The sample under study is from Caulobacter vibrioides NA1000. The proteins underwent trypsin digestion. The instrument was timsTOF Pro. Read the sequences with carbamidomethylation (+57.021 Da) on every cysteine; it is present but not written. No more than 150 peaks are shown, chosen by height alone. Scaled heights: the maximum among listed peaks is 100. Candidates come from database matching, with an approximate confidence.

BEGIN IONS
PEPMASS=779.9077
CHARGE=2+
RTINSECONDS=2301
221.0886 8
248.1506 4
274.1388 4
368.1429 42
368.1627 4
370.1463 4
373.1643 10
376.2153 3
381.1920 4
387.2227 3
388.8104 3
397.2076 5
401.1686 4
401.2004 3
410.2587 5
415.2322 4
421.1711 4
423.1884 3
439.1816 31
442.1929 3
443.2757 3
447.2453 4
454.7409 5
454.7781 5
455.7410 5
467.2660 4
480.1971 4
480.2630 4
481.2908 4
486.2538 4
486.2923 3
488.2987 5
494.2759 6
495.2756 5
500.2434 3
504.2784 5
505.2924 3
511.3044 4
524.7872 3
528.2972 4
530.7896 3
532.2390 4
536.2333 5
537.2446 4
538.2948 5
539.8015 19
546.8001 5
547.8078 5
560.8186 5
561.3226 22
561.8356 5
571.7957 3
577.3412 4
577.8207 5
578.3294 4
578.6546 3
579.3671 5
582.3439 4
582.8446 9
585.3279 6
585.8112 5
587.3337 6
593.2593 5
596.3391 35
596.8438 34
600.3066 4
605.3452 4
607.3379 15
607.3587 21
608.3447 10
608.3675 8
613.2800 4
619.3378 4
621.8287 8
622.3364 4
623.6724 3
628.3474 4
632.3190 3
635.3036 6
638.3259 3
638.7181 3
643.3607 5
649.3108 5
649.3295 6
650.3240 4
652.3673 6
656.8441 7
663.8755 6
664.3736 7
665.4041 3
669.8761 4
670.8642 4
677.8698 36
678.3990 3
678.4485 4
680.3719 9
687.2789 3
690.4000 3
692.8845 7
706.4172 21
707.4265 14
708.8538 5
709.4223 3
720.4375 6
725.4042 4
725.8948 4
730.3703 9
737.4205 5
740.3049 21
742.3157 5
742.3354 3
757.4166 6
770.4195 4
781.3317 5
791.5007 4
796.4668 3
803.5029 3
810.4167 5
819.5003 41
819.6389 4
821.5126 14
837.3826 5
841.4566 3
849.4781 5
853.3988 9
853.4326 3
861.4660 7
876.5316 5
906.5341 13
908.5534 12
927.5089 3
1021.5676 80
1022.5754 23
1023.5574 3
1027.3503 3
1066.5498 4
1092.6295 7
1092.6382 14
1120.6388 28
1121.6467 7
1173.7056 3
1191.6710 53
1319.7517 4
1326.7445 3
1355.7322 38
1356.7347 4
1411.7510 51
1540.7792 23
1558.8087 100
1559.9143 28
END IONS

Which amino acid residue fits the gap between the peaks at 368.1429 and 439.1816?
That is a gap of 71.0387, so it matches alanine (A) (residue mass 71.0371).

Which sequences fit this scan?
KHDLLVISDVAYGE - 99%

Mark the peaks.
368.1429 [y3], 439.1816 [y4], 740.3049 [y7], 853.3988 [y8], 381.1920 [b3], 494.2759 [b4], 607.3587 [b5], 706.4172 [b6], 819.5003 [b7], 410.2587 [b7^2+], 906.5341 [b8], 1021.5676 [b9], 1120.6388 [b10], 560.8186 [b10^2+], 1191.6710 [b11], 596.3391 [b11^2+], 677.8698 [b12^2+], 1411.7510 [b13], 421.1711 [y4-H2O], 248.1506 [b2-H2O], 587.3337 [b11-H2O^2+], 1092.6382 [a10], 1558.8087 [precursor], 596.8438 [b11^2+ M+1], 608.3675 [b5 M+1], 707.4265 [b6 M+1], 1022.5754 [b9 M+1], 1121.6467 [b10 M+1]

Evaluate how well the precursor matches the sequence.
Against the calculated m/z of 779.9092, the error is -1.9 ppm.

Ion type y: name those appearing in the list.
y3, y4, y7 and y8.

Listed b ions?
b3, b4, b5, b6, b7, b8, b9, b10, b11, b12 and b13.

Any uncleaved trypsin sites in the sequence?
Yes, 1: after K1.